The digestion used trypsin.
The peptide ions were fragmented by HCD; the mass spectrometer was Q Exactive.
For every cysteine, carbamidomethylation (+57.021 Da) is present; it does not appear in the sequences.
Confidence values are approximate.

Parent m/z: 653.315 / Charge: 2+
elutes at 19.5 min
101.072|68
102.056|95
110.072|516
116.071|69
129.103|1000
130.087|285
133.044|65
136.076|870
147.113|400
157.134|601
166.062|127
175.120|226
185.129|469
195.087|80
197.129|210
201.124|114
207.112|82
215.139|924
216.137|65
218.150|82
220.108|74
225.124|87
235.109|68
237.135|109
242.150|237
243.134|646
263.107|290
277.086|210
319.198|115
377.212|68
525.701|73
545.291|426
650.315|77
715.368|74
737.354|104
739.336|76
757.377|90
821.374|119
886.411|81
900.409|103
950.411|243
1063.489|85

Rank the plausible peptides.
ELLEM[Oxidation]EPETAK
Certainty: 0.99

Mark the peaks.
102.056: a1
129.103: y1-H2O
130.087: y1-NH3
147.113: y1
201.124: y2-NH3
215.139: a2
218.150: y2
225.124: b2-H2O
243.134: b2
319.198: y3
545.291: y5
757.377: y7-CH4SO
821.374: y7
886.411: y8-CH4SO
950.411: y8
1063.489: y9

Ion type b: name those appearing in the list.
b2.

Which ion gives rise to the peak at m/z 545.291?
What appears at m/z 545.291 is y5, namely the last 5 residues (PETAK), charge 1+.